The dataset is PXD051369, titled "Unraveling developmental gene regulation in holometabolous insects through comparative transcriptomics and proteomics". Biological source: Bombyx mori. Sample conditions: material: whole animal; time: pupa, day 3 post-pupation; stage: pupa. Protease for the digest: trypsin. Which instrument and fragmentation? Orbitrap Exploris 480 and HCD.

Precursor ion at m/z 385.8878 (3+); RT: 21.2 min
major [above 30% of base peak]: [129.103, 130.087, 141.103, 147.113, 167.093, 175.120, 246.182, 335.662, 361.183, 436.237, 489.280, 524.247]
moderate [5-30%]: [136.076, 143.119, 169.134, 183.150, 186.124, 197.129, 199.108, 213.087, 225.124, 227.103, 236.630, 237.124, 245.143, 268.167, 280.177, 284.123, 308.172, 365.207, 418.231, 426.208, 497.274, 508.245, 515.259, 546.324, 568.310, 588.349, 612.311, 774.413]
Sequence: K(+57.02)VPDAVKGER
Conf.: more likely than not, 80%
Alternatives: (+57.02)-KVPDAVKGER [less likely, 5%]
Too few site-determining ions to place the modification firmly.
Fragment assignments (top candidate): y1 (175.120), y3 (361.183), y4 (489.280), y4^2 (245.143), y5 (588.349), y7 (774.413), y8^2 (436.237), b4 (497.274), b5 (568.310), y4-NH3^2 (236.630), b2-NH3 (268.167), int PDA (284.123)